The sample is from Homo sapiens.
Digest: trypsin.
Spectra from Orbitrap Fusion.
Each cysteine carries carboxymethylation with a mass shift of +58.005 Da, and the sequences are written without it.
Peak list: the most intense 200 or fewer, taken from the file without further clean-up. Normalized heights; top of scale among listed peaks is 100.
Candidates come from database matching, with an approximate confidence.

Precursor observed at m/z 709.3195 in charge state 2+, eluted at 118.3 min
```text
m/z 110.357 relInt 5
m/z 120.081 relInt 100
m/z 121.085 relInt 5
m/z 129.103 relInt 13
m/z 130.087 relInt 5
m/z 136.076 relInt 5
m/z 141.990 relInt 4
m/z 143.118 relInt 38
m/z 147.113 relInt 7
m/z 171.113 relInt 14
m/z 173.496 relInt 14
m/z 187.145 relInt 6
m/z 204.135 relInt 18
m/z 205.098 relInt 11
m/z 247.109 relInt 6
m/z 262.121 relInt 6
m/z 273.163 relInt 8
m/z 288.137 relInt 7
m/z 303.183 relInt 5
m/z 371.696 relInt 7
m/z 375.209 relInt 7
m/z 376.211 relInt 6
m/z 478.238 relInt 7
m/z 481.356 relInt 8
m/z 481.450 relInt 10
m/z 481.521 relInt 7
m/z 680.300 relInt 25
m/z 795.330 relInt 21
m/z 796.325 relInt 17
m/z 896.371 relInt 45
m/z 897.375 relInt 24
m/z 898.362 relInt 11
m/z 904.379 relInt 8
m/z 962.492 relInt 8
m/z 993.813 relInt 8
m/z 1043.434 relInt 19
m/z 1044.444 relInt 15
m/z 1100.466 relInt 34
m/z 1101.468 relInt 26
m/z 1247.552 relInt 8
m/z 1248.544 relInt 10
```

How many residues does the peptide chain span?
A total of 13 residues.

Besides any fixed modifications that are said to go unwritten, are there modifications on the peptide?
Modifications to report: none.

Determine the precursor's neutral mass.
Evaluating 2 × (m/z − 1.00728) gives 1416.624 Da.

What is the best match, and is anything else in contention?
{"GIFGFTDSDCIGK": 0.99}

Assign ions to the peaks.
F immonium: 120.081
F immonium isotope: 121.085
y1-H2O: 129.103
y1-NH3: 130.087
a2: 143.118
y1: 147.113
b2: 171.113
y2: 204.135
internal FG: 205.098
b4: 375.209
y4: 478.238
y6: 680.300
y7: 795.330
y8: 896.371
y8 isotope: 897.375
y9: 1043.434
y9 isotope: 1044.444
y10: 1100.466
y10 isotope: 1101.468
y11: 1247.552
y11 isotope: 1248.544